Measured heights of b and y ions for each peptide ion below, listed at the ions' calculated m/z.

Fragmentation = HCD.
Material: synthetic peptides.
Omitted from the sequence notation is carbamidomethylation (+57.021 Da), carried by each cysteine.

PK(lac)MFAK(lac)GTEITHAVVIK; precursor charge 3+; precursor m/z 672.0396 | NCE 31
```text
[147.113, 1.00] y1
[260.197, 0.28] y2
[298.176, 0.76] b2
[333.719, 0.17] y6++
[359.265, 0.19] y3
[384.242, 0.10] y7++
[424.223, 0.08] b6++
[429.217, 0.33] b3
[440.784, 0.06] y8++
[458.334, 0.09] y4
[503.257, 0.15] b8++
[505.306, 0.03] y9++
[529.371, 0.18] y5
[555.830, 0.09] y10++
[567.779, 0.02] b9++
[576.285, 0.22] b4
[584.340, 0.07] y11++
[624.321, 0.01] b10++
[647.322, 0.27] b5
[666.430, 0.31] y6
[674.844, 0.06] b11++
[684.398, 0.12] y12++
[719.917, 0.06] y13++
[743.374, 0.09] b12++
[767.477, 0.52] y7
[778.893, 0.40] b13++
[793.451, 0.15] y14++
[828.427, 0.31] b14++
[847.438, 0.21] b6
[858.971, 0.14] y15++
[877.961, 0.13] b15++
[880.561, 0.19] y8
[904.460, 0.08] b7
[959.029, 0.03] y16++
[1005.507, 0.03] b8
[1009.604, 0.13] y9
[1134.550, 0.10] b9
[1167.673, 0.33] y11
[1348.682, 0.04] b11
[1367.789, 0.02] y12
[1438.826, 0.01] y13
[1585.895, 0.01] y14
```

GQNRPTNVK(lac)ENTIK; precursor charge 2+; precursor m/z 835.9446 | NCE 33
```text
[147.113, 0.60] y1
[260.197, 0.49] y2
[361.245, 0.37] y3
[456.231, 0.41] b4
[475.287, 0.33] y4
[534.283, 0.28] b9++
[598.805, 0.19] b10++
[604.330, 0.33] y5
[706.350, 0.39] b12++
[768.375, 0.19] b7
[867.443, 1.00] b8
[1067.559, 0.88] b9
[1196.602, 0.83] b10
[1215.658, 0.36] y10
[1310.645, 0.62] b11
[1411.692, 0.33] b12
[1524.776, 0.21] b13
```

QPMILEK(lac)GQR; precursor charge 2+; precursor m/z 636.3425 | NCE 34
```text
[175.119, 0.26] y1
[226.119, 0.03] b2
[303.178, 0.03] y2
[357.159, 0.02] b3
[360.199, 0.19] y3
[401.725, 0.02] y6++
[458.267, 0.01] y7++
[560.315, 0.35] y4
[689.358, 0.64] y5
[712.370, 0.01] b6
[802.442, 1.00] y6
[915.526, 0.30] y7
[1046.566, 0.64] y8
[1143.619, 0.04] y9
```